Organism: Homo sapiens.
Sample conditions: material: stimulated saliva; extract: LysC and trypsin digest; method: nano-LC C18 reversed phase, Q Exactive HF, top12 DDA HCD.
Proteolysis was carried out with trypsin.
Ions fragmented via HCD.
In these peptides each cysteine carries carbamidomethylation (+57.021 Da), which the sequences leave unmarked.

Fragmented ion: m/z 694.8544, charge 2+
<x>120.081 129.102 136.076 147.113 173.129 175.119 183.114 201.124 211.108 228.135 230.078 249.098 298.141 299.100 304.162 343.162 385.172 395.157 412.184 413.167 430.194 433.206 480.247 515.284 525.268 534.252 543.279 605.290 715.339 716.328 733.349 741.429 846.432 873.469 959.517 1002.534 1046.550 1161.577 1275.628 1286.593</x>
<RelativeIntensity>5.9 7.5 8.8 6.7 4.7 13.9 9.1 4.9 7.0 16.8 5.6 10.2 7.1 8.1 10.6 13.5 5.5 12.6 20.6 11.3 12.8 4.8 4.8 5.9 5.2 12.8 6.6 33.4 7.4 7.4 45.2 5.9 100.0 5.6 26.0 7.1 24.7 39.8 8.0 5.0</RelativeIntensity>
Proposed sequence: LNDSILQATEQ(deam)R
Certainty: very strong
Alternatives: none
Elemental formula: C57H97N17O23
Calculated mass: 1387.6943 Da
Error: -0.1 ppm
Cleavages seen: 11 of 11
Source protein: Desmoplakin (DSP, P15924)
Species: Homo sapiens
Observed mass: 1387.694 Da
Order not fixed by the main ion series: none
Ion assignments: 846.432 -> y7 | 733.349 -> y6 | 1161.577 -> y10 | 605.290 -> y5 | 959.517 -> y8 | 1046.550 -> y9 | 412.184 -> b4-H2O | 228.135 -> b2 | 175.119 -> y1 | 343.162 -> b3 | 430.194 -> b4 | 534.252 -> y4 | 413.167 -> b4-NH3 | 304.162 -> y2 | 183.114 -> internal-SI-H2O | 1275.628 -> y11 | 716.328 -> y6-NH3 | 715.339 -> y6-H2O | 211.108 -> b2-NH3 | 543.279 -> b5 | 515.284 -> a5 | 230.078 -> internal-ND | 525.268 -> b5-H2O | 201.124 -> internal-SI | 433.206 -> y3 | 173.129 -> internal-SI-CO